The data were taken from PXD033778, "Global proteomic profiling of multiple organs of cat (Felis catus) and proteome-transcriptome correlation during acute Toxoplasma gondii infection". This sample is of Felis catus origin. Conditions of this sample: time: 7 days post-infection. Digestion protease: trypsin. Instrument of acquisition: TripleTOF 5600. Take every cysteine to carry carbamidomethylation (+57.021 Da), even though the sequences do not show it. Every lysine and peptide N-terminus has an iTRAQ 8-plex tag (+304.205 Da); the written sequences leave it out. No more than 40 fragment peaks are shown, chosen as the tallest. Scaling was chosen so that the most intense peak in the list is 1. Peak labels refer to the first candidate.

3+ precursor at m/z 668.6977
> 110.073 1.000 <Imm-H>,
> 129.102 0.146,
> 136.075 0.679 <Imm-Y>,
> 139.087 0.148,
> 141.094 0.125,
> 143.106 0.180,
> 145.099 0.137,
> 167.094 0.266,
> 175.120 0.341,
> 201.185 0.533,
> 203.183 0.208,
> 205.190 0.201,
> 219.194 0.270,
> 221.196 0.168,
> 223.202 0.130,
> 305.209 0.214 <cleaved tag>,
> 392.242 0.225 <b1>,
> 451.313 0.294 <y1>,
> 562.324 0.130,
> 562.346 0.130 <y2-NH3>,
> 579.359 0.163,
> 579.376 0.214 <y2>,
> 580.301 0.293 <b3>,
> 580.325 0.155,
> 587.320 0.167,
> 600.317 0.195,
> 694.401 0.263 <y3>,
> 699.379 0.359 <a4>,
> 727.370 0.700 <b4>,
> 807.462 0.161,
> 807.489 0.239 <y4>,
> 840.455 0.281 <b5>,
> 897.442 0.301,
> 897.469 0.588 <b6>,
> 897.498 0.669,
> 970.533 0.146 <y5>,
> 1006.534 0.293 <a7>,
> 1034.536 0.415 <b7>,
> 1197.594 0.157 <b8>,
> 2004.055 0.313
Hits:
- SMGFIGHYLDQK, probability 0.99
Mods: only the fixed ones
Calculated mass: 2003.0760 Da
Precursor error: -2.4 ppm
Explained intensity: 56%
Backbone bonds with an ion: 10 of 11
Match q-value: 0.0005
Species: Felis catus
Precursor neutral mass: 2003.071 Da
Order not shown by the fragments: M2-G3